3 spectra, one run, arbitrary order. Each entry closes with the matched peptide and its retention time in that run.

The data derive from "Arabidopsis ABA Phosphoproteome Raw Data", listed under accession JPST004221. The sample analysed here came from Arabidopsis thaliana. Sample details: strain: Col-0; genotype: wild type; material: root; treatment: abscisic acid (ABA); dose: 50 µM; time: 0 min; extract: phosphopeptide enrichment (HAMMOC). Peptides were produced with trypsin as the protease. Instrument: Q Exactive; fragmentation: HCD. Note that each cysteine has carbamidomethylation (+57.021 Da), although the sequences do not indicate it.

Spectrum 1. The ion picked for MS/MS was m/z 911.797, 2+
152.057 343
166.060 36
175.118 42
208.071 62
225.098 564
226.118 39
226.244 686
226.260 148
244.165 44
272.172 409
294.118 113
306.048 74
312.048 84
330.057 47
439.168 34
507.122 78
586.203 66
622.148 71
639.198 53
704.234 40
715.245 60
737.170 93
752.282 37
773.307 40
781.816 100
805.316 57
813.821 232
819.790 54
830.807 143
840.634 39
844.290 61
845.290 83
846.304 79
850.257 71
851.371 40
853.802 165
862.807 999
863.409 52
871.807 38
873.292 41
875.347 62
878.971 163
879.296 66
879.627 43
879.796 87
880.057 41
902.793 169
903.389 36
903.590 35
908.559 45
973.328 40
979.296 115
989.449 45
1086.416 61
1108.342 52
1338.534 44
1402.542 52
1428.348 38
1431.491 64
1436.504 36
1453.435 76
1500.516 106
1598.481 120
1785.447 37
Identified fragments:
* 175.118 = y1
* 272.172 = y2
* 439.168 = y3
* 586.203 = y4
* 715.245 = y5
* 844.290 = y6
* 973.328 = y7
* 1086.416 = y8
* 1431.491 = y11
* 1598.481 = y12
* 225.098 = b2
* 507.122 = b4
* 622.148 = b5
* 737.170 = b6
* 850.257 = b7
* 979.296 = b8
* 1108.342 = b9
* 875.347 = y7-H3PO4
* 1500.516 = y12-H3PO4
* 294.118 = b3-H3PO4
* 639.198 = b6-H3PO4
* 752.282 = b7-H3PO4
* 1453.435 = b12-H3PO4
* 862.807 = prec-H3PO4²⁺
* 879.796 = prec-CH4SO²⁺
* 902.793 = prec-H2O²⁺
Rank 1: SHS[Phospho]DDDLEEEM[Oxidation]S[Phospho]PR 99%
Recorded at 27.8 min

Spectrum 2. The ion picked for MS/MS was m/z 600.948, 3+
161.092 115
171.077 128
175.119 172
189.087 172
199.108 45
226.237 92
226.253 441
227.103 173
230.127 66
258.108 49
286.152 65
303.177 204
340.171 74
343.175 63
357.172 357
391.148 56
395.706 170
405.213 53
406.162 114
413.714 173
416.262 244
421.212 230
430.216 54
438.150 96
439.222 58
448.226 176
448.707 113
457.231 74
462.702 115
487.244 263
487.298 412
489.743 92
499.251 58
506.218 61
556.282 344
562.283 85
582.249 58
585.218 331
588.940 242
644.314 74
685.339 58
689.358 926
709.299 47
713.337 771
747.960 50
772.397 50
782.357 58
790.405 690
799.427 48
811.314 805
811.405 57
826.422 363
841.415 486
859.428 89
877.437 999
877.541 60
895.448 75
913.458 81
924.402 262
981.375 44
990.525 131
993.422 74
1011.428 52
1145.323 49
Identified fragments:
* 175.119 = y1
* 303.177 = y2
* 416.262 = y3
* 487.298 = y4
* 689.358 = y6
* 790.405 = y7
* 395.706 = y7²⁺
* 877.437 = y8
* 439.222 = y8²⁺
* 990.525 = y9
* 438.150 = b3
* 585.218 = b4
* 811.314 = b6
* 406.162 = b6²⁺
* 924.402 = b7
* 462.702 = b7²⁺
* 1011.428 = b8
* 506.218 = b8²⁺
* 286.152 = y2-NH3
* 772.397 = y7-H2O
* 859.428 = y8-H2O
* 430.216 = y8-H2O²⁺
* 340.171 = b3-H3PO4
* 487.244 = b4-H3PO4
* 713.337 = b6-H3PO4
* 357.172 = b6-H3PO4²⁺
* 826.422 = b7-H3PO4
* 413.714 = b7-H3PO4²⁺
* 913.458 = b8-H3PO4
* 993.422 = b8-H2O
* 457.231 = b8-H3PO4²⁺
* 161.092 = internal ST-CO
* 171.077 = internal ST-H2O
* 189.087 = internal ST
* 199.108 = internal PE-CO
* 227.103 = internal PE
* 391.148 = internal STSD
Rank 1: S[Phospho]NRFPEISTSDALQR 99%
Recorded at 72.3 min

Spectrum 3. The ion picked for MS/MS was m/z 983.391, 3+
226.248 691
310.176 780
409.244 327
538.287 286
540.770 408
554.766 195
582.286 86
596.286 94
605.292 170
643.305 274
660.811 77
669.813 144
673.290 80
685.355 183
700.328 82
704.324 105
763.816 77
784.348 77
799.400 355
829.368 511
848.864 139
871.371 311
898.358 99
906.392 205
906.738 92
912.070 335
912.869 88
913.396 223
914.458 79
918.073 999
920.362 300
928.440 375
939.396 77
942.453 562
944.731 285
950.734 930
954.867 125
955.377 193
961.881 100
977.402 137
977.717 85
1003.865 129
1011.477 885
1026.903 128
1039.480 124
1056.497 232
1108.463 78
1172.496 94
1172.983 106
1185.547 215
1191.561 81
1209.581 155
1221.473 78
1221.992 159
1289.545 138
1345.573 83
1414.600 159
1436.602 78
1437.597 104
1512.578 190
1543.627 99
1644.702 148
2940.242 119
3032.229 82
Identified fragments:
* 310.176 = y2
* 409.244 = y3
* 538.287 = y4
* 685.355 = y5
* 799.400 = y6
* 928.440 = y7
* 1056.497 = y8
* 1185.547 = y9
* 1345.573 = y10
* 673.290 = y10²⁺
* 1512.578 = y11
* 920.362 = y14²⁺
* 1003.865 = y15²⁺
* 643.305 = b5
* 700.328 = b6
* 829.368 = b7
* 942.453 = b8
* 1436.602 = b12
* 1039.480 = y8-NH3
* 1414.600 = y11-H3PO4
* 1543.627 = y12-H3PO4
* 871.371 = y14-H3PO4²⁺
* 954.867 = y15-H3PO4²⁺
* 1011.477 = b9-H3PO4
* 554.766 = b10-H3PO4²⁺
* 1209.581 = b11-H3PO4
* 1289.545 = b11-H2O
* 605.292 = b11-H3PO4²⁺
* 669.813 = b12-H3PO4²⁺
* 961.881 = b16-H3PO4²⁺
* 1221.473 = b20-H3PO4²⁺
* 914.458 = a8
* 950.734 = prec-H3PO4³⁺
* 977.717 = prec-NH3³⁺
* 955.377 = y15-H3PO4²⁺ M+1
* 1437.597 = b12 M+1
Rank 1: VEREEGELS[Phospho]PTES[Phospho]CEQENFEVYK 99%
Recorded at 74.0 min